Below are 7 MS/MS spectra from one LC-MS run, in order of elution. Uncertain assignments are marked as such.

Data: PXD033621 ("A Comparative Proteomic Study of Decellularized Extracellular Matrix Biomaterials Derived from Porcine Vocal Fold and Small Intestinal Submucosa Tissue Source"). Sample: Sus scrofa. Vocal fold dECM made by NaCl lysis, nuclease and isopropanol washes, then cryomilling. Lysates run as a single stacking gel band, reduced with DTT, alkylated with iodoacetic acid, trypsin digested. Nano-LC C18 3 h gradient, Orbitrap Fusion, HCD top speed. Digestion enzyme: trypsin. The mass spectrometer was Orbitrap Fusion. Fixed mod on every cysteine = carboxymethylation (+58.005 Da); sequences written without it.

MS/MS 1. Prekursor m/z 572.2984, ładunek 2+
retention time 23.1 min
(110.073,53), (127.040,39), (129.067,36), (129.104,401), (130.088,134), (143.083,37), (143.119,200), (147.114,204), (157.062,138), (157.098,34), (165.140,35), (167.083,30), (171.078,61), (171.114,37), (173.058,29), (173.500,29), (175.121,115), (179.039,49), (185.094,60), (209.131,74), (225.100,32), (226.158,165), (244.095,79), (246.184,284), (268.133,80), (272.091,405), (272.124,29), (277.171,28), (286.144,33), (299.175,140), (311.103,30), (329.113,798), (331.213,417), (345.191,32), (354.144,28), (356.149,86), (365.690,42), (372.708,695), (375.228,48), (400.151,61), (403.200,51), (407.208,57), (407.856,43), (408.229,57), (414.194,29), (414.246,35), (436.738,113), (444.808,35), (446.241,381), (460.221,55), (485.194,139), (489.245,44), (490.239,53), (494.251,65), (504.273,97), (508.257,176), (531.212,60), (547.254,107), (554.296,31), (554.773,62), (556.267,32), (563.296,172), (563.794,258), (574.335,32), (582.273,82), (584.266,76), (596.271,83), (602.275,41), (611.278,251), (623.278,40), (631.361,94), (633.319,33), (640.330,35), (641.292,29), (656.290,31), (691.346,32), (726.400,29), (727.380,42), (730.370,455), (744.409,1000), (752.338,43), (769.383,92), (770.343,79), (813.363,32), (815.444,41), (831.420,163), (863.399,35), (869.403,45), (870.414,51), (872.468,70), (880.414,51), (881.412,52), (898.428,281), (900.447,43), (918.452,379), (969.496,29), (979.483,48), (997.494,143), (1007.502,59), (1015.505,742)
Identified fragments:
129.104 → y1-H2O
130.088 → y1-NH3
147.114 → y1
209.131 → b2-NH3
226.158 → b2
246.184 → y2
268.133 → internal PST-H2O
286.144 → internal PST
356.149 → internal PEE
365.690 → y6++
375.228 → y3
407.208 → y7-H2O++
485.194 → internal PEEE
504.273 → y4
508.257 → y9++
563.296 → prec-H2O++
563.794 → prec-NH3++
584.266 → internal PEEEV
633.319 → y5
730.370 → y6
769.383 → b7
831.420 → y7
880.414 → b8-H2O
881.412 → b8-H2O isotope
898.428 → b8
900.447 → y8-H2O
918.452 → y8
969.496 → a9
979.483 → b9-H2O
997.494 → b9
1015.505 → y9
Putative peptide: KPSTPEEEVK (99%)
Calculated mass: 1142.5819 Da
Mass error: +0.3 ppm
Order not shown by the fragments: none

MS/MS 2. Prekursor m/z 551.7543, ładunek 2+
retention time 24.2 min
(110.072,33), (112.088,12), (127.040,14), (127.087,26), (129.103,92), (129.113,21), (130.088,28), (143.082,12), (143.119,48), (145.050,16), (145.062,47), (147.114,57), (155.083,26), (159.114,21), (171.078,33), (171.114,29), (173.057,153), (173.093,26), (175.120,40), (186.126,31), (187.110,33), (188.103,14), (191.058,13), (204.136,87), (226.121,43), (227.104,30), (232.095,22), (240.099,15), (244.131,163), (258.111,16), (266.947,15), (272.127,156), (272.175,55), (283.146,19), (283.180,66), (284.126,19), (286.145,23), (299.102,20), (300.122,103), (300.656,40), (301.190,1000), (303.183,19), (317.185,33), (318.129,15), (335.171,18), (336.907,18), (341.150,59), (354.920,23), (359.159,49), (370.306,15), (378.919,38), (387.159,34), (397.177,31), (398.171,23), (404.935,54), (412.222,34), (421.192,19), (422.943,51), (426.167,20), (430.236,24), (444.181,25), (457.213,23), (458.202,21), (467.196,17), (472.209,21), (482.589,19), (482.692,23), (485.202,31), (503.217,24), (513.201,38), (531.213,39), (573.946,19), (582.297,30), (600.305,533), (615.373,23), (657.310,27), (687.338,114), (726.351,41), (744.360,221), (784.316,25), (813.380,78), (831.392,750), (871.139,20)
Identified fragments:
127.087 → internal PG-CO
129.103 → y1-H2O
130.088 → y1-NH3
143.082 → internal P(+15.99)G-CO
145.062 → a2
147.114 → y1
155.083 → internal PG
171.078 → internal P(+15.99)G
173.057 → b2
186.126 → y2-H2O
187.110 → y2-NH3
204.136 → y2
227.104 → internal EP
232.095 → internal SGS
240.099 → internal GSP(+15.99)-H2O
244.131 → a3
258.111 → internal GSP(+15.99)
272.127 → b3
283.180 → y3-H2O
284.126 → internal GEP
300.122 → internal P(+15.99)GE
300.656 → y6++
301.190 → y3
335.171 → y7-H2O++
341.150 → b4-H2O
359.159 → b4
397.177 → internal P(+15.99)GEP
398.171 → b5-H2O
412.222 → y4-H2O
430.236 → y4
485.202 → b6-H2O
503.217 → b6
582.297 → y6-H2O
600.305 → y6
687.338 → y7
726.351 → y8-H2O
744.360 → y8
784.316 → b9-H2O
813.380 → y9-H2O
831.392 → y9
Putative peptide: DGVSGSP(+15.99)GEPGK (75%); something else (25%)

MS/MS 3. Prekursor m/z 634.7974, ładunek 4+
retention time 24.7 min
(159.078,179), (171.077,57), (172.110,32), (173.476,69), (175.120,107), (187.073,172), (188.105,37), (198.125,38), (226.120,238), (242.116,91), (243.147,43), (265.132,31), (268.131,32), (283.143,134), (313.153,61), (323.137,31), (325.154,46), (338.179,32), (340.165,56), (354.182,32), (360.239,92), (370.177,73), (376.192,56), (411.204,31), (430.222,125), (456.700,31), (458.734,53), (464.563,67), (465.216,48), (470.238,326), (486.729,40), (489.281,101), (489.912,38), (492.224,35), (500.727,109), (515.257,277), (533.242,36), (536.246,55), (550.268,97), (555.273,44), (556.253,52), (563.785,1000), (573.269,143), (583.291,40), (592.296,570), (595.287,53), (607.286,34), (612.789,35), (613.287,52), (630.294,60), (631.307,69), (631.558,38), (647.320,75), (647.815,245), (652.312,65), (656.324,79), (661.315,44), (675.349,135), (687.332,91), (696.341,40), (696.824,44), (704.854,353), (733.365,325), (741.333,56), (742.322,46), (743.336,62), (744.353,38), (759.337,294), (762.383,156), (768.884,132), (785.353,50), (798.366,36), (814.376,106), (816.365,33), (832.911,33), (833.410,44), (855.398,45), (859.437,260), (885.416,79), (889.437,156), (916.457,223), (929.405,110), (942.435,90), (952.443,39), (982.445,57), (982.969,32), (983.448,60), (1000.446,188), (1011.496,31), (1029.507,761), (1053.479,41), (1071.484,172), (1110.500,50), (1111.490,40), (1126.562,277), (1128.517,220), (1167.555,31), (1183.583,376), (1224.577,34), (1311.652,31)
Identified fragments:
159.078 → a2
171.077 → internal P(+15.99)G
172.110 → y3-NH3++
175.120 → y1
187.073 → b2
198.125 → internal PQ-CO
226.120 → internal PQ
242.116 → internal P(+15.99)GA
243.147 → internal NK
268.131 → internal GPP(+15.99)
283.143 → internal GPQ
313.153 → internal P(+15.99)GAA
325.154 → internal GPP(+15.99)G
338.179 → y6++
340.165 → internal GPQG
354.182 → internal AGPQ
360.239 → y3
370.177 → internal P(+15.99)GAAG
376.192 → y11+++
430.222 → y8++
458.734 → y9++
470.238 → y14+++
489.281 → y4
500.727 → b11++
515.257 → y10++
536.246 → b12++
550.268 → internal PQGPP(+15.99)G
555.273 → y11-NH3++
563.785 → y11++
573.269 → b6
583.291 → y12-H2O++
592.296 → y12++
613.287 → b14++
630.294 → b7
647.320 → y13-H2O++
647.815 → y13-NH3++
656.324 → y13++
675.349 → y6
696.341 → y14-NH3++
696.824 → b16-H2O++
704.854 → y14++
733.365 → y15++
759.337 → b8
762.383 → y7
768.884 → y16++
832.911 → y18++
833.410 → y18++ isotope
859.437 → y8
889.437 → y19++
916.457 → y9
929.405 → b10
1000.446 → b11
1011.496 → y10-H2O
1029.507 → y10
1053.479 → b12-H2O
1071.484 → b12
1110.500 → b13-H2O
1126.562 → y11
1183.583 → y12
1311.652 → y13
Putative peptide: GESGNKGEP(+15.99)GAAGPQGPP(+15.99)GPSGEEGKR (90%)
Calculated mass: 2535.1586 Da
Mass error: +0.8 ppm
Order not shown by the fragments: G1-E2, S3-K6, G22-E23, G25-K26

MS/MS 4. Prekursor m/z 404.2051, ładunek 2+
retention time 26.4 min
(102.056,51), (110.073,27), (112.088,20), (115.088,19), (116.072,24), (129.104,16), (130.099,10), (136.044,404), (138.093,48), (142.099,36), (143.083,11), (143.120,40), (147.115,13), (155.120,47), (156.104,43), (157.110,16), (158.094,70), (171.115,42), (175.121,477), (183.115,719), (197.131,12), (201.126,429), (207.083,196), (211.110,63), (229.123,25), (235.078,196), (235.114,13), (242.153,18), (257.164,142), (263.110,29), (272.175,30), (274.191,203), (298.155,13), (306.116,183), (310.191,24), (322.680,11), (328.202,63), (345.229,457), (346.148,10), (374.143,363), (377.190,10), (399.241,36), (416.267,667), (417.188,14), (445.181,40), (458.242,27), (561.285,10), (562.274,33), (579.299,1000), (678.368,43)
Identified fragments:
102.056 → a1
112.088 → immonium R-NH3
115.088 → internal AA-CO
143.083 → internal AA
143.120 → internal AV-CO
157.110 → y1-H2O
158.094 → y1-NH3
171.115 → internal AV
175.121 → y1
201.126 → a2
207.083 → internal M(+31.99)A-CO
211.110 → b2-H2O
229.123 → b2
235.078 → internal M(+31.99)A
235.114 → internal VM(+31.99)-CO
242.153 → internal AAV
257.164 → y2-NH3
263.110 → internal VM(+31.99)
274.191 → y2
306.116 → internal M(+31.99)AA
328.202 → y3-NH3
345.229 → y3
374.143 → b3-H2O
399.241 → y4-NH3
416.267 → y4
445.181 → b4-H2O
562.274 → y5-NH3
579.299 → y5
678.368 → y6
Putative peptide: EVM(+31.99)AAVR (90%)
Calculated mass: 806.3956 Da
Mass error: +0.0 ppm
Order not shown by the fragments: none

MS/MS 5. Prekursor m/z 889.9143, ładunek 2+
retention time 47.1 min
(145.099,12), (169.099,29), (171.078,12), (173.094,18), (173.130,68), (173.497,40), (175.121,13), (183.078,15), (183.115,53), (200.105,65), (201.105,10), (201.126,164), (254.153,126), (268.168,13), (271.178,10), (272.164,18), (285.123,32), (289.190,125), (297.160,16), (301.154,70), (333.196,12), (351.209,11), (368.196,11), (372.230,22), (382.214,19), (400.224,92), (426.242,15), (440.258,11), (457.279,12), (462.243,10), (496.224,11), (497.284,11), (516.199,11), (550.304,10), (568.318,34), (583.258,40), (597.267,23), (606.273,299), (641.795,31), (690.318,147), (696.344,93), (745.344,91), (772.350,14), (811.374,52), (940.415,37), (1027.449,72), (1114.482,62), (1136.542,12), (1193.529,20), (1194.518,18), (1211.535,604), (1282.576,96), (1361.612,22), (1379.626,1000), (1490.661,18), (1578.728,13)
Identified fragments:
145.099 → internal TA-CO
169.099 → internal PA
173.094 → internal TA
173.130 → a2
175.121 → y1
183.115 → b2-H2O
200.105 → internal AQ
201.126 → b2
254.153 → b3-H2O
272.164 → b3
297.160 → internal AQP
301.154 → internal TAQ
333.196 → y3
368.196 → internal AQPA
372.230 → a4
382.214 → b4-H2O
400.224 → b4
496.224 → y4
516.199 → internal PSSED
550.304 → b6-H2O
568.318 → b6
583.258 → y5
597.267 → y11-H2O++
606.273 → y11++
641.795 → y12++
690.318 → y13++
696.344 → y6
745.344 → y14-H2O++
811.374 → y7
940.415 → y8
1027.449 → y9
1114.482 → y10
1193.529 → y11-H2O
1194.518 → y11-NH3
1211.535 → y11
1282.576 → y12
1361.612 → y13-H2O
1379.626 → y13
1490.661 → y14-NH3
1578.728 → y15
Putative peptide: VTAQPAPSSEDLSM(+31.99)ASR (90%)
Calculated mass: 1777.8152 Da
Mass error: -0.7 ppm
Order not shown by the fragments: V1-T2, A15-S16

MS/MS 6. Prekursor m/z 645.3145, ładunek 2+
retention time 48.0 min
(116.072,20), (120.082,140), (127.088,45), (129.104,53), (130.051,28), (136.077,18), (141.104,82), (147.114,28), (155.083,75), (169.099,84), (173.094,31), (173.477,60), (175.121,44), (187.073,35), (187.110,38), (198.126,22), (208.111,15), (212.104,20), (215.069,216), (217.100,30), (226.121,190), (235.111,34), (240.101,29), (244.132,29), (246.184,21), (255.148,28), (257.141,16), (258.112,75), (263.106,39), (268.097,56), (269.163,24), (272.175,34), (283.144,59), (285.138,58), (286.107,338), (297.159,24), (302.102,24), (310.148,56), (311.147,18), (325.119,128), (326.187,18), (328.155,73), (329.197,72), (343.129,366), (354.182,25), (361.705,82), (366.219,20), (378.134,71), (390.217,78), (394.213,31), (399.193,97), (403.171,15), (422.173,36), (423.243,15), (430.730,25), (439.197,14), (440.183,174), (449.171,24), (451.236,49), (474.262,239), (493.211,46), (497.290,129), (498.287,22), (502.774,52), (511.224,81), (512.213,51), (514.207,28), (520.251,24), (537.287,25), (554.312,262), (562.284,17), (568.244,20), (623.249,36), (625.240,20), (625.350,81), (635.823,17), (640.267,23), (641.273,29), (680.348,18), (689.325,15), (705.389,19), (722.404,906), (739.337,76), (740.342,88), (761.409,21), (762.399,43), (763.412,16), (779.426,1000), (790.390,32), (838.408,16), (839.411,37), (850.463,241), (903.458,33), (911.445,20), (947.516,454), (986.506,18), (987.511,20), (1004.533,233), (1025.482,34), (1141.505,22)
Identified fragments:
127.088 → internal GP-CO
141.104 → internal PA-CO
155.083 → internal GP
169.099 → internal PA
175.121 → y1
187.073 → a2
215.069 → b2
226.121 → internal AGP
255.148 → y2-NH3
258.112 → a3
268.097 → b3-H2O
272.175 → y2
283.144 → internal GPAG
286.107 → b3
297.159 → internal AGPA
325.119 → b4-H2O
329.197 → y3
343.129 → b4
361.705 → y8++
390.217 → y9++
394.213 → internal PAGPA
422.173 → b5-H2O
440.183 → b5
451.236 → internal PAGPAG
474.262 → y11++
493.211 → b6-H2O
497.290 → y5
502.774 → y12++
511.224 → b6
537.287 → y6-NH3
554.312 → y6
568.244 → b7
625.350 → y7
722.404 → y8
762.399 → y9-NH3
779.426 → y9
850.463 → y10
947.516 → y11
987.511 → y12-NH3
1004.533 → y12
Putative peptide: (+27.99)-GEAGPAGPAGPAGPR (85%); something else (15%)
Calculated mass: 1288.6160 Da
Mass error: -1.2 ppm
Order not shown by the fragments: G1-E2, P11-A12

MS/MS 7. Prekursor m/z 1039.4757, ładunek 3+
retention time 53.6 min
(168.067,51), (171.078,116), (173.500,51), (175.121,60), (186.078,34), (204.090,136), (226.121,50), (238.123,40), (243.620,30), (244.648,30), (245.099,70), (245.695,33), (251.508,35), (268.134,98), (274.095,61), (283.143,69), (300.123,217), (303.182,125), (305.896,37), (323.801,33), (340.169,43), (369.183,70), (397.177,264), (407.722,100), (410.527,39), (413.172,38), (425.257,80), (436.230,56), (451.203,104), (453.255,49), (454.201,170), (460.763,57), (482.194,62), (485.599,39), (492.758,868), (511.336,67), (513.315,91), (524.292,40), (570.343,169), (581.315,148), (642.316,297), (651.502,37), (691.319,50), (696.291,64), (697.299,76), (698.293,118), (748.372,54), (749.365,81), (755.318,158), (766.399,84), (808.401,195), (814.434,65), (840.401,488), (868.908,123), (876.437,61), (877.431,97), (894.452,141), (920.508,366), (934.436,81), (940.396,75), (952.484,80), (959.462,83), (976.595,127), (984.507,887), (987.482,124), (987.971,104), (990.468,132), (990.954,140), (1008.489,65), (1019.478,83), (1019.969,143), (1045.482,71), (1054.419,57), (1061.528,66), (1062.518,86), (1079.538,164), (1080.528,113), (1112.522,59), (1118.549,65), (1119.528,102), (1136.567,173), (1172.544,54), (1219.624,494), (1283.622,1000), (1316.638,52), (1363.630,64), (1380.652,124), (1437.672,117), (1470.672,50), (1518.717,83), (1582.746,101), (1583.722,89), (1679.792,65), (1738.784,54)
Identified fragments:
171.078 → internal GP(+15.99)
175.121 → y1
226.121 → internal PQ
245.099 → internal P(+15.99)M
268.134 → internal GPP(+15.99)
283.143 → b3
300.123 → internal P(+15.99)GE
303.182 → y3
340.169 → b4
397.177 → internal PP(+15.99)GE
407.722 → y8++
413.172 → internal P(+15.99)GEP(+15.99)
425.257 → a5
436.230 → y9++
453.255 → b5
492.758 → y10++
513.315 → y5
524.292 → internal PQGLQ
570.343 → y6
581.315 → b6
642.316 → y13++
749.365 → b8-NH3
766.399 → b8
808.401 → y17-CH4SO++
814.434 → y8
840.401 → y17++
868.908 → y18++
876.437 → b9-H2O
877.431 → b9-NH3
894.452 → b9
920.508 → y10-CH4SO
934.436 → y19++
984.507 → y10
990.954 → y20++
1008.489 → b11
1019.478 → y21++
1061.528 → b12-H2O
1062.518 → b12-NH3
1079.538 → b12
1118.549 → b13-H2O
1119.528 → b13-NH3
1136.567 → b13
1219.624 → y13-CH4SO
1283.622 → y13
1363.630 → b15-NH3
1380.652 → b15
1437.672 → b16
1582.746 → y16
1679.792 → y17
Putative peptide: GPQGLQGQQGGAGP(+15.99)MGPP(+15.99)GEP(+15.99)GEP(+15.99)GPM(+15.99)GPIGAR (40%); GPQGLQGQQGGAGPM(+15.99)GPP(+15.99)GEP(+15.99)GEP(+15.99)GPM(+15.99)GPIGAR (20%); GPQGLQGQQGGAGP(+15.99)MGPP(+15.99)GEP(+15.99)GEP(+15.99)GP(+15.99)MGPIGAR (15%); something else (25%)
Localization is not certain.